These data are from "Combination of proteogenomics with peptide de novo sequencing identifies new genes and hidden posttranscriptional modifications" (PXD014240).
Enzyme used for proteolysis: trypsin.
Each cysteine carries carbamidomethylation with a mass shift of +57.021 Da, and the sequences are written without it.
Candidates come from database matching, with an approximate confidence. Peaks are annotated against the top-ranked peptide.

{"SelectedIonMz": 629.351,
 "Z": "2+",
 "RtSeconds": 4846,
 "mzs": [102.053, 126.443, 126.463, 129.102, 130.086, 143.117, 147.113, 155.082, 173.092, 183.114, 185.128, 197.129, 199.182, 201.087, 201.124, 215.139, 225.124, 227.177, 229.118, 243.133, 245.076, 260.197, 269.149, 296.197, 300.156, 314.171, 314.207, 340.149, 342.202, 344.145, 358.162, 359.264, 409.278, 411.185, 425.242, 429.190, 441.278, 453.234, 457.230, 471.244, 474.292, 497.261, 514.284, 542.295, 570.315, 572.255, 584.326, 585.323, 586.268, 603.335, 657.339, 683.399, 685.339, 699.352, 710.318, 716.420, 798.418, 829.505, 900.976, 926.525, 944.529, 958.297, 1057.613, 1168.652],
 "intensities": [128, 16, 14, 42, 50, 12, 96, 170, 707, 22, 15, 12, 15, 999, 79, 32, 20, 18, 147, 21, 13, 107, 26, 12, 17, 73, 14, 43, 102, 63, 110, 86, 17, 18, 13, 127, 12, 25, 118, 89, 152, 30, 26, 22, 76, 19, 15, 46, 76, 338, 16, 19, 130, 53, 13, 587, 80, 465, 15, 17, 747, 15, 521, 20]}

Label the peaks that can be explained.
{"147.113": "y1", "260.197": "y2", "359.264": "y3", "474.292": "y4", "603.335": "y5", "716.420": "y6", "829.505": "y7", "944.529": "y8", "1057.613": "y9", "201.087": "b2", "314.171": "b3", "129.102": "y1-H2O", "130.086": "y1-NH3", "585.323": "y5-H2O", "926.525": "y8-H2O", "1168.652": "y10-H2O", "411.185": "b4-H2O", "173.092": "a2", "199.182": "LL-CO internal", "201.124": "LD-CO internal", "215.139": "EL-CO internal", "225.124": "EL-H2O internal", "227.177": "LL internal", "229.118": "LD internal", "243.133": "EL internal", "245.076": "ED internal", "340.149": "ELD-H2O internal", "342.202": "LDL internal", "344.145": "EDV internal", "358.162": "ELD internal", "457.230": "LEDV internal", "471.244": "ELDL internal"}

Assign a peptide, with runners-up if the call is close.
AELDLLEDVIK
Match probability: 0.99

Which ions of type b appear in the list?
b2 and b3.